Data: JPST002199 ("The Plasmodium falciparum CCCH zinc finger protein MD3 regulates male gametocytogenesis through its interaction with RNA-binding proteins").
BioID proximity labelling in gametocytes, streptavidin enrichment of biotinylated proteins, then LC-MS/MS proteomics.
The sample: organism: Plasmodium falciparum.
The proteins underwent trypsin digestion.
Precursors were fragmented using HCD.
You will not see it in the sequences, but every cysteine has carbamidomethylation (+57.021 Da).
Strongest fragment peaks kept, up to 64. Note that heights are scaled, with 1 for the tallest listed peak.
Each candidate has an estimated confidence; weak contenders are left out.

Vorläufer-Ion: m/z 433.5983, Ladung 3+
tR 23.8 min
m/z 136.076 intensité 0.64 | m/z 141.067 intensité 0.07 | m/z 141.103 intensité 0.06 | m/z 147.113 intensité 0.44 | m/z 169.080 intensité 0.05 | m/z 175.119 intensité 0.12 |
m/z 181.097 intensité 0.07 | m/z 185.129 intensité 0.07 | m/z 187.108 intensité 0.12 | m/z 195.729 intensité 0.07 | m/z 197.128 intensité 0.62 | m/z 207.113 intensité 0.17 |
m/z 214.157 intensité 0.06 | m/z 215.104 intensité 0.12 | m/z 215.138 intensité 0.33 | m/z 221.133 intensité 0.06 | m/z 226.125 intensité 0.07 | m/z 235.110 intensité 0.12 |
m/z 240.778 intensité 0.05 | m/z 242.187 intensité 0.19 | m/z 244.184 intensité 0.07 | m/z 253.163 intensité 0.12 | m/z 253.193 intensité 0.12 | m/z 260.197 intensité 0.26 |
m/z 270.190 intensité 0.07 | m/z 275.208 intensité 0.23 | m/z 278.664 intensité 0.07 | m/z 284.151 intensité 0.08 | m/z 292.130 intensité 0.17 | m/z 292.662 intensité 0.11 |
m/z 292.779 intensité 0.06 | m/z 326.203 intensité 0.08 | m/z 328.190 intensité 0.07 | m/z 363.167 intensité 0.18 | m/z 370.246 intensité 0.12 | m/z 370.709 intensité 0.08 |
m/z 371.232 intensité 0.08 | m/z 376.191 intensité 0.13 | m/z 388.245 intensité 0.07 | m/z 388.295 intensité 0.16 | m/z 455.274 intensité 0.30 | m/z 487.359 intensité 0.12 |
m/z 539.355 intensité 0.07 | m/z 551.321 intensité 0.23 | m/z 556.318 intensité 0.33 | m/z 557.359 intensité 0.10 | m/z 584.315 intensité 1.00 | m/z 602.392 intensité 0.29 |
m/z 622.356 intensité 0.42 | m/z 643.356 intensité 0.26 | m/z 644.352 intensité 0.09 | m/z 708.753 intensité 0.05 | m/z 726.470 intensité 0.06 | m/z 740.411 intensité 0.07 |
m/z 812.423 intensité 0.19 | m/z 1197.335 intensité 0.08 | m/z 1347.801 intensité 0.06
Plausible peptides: {"IRANELDVLKK": "99%"}
Precursor error: +1.0 ppm; Backbone bonds with an ion: 8 of 10; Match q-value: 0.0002; Order taken from the database: I1-R2, A3-N4
Interpreted peaks:
m/z 136.076 intensité 0.64 (?) | m/z 141.067 intensité 0.07 (?) | m/z 141.103 intensité 0.06 (?) | m/z 147.113 intensité 0.44 (y1) | m/z 169.080 intensité 0.05 (?) | m/z 175.119 intensité 0.12 (?) |
m/z 181.097 intensité 0.07 (?) | m/z 185.129 intensité 0.07 (?) | m/z 187.108 intensité 0.12 (?) | m/z 195.729 intensité 0.07 (?) | m/z 197.128 intensité 0.62 (?) | m/z 207.113 intensité 0.17 (?) |
m/z 214.157 intensité 0.06 (?) | m/z 215.104 intensité 0.12 (?) | m/z 215.138 intensité 0.33 (?) | m/z 221.133 intensité 0.06 (?) | m/z 226.125 intensité 0.07 (?) | m/z 235.110 intensité 0.12 (?) |
m/z 240.778 intensité 0.05 (?) | m/z 242.187 intensité 0.19 (?) | m/z 244.184 intensité 0.07 (y4²⁺) | m/z 253.163 intensité 0.12 (b2-NH3) | m/z 253.193 intensité 0.12 (?) | m/z 260.197 intensité 0.26 (?) |
m/z 270.190 intensité 0.07 (b2) | m/z 275.208 intensité 0.23 (y2) | m/z 278.664 intensité 0.07 (?) | m/z 284.151 intensité 0.08 (b5-NH3²⁺) | m/z 292.130 intensité 0.17 (?) | m/z 292.662 intensité 0.11 (b5²⁺) |
m/z 292.779 intensité 0.06 (?) | m/z 326.203 intensité 0.08 (?) | m/z 328.190 intensité 0.07 (internal LDV) | m/z 363.167 intensité 0.18 (?) | m/z 370.246 intensité 0.12 (?) | m/z 370.709 intensité 0.08 (?) |
m/z 371.232 intensité 0.08 (?) | m/z 376.191 intensité 0.13 (?) | m/z 388.245 intensité 0.07 (?) | m/z 388.295 intensité 0.16 (y3) | m/z 455.274 intensité 0.30 (b4) | m/z 487.359 intensité 0.12 (y4) |
m/z 539.355 intensité 0.07 (?) | m/z 551.321 intensité 0.23 (?) | m/z 556.318 intensité 0.33 (a5) | m/z 557.359 intensité 0.10 (?) | m/z 584.315 intensité 1.00 (b5) | m/z 602.392 intensité 0.29 (y5) |
m/z 622.356 intensité 0.42 (?) | m/z 643.356 intensité 0.26 (?) | m/z 644.352 intensité 0.09 (?) | m/z 708.753 intensité 0.05 (?) | m/z 726.470 intensité 0.06 (?) | m/z 740.411 intensité 0.07 (?) |
m/z 812.423 intensité 0.19 (b7) | m/z 1197.335 intensité 0.08 (?) | m/z 1347.801 intensité 0.06 (?)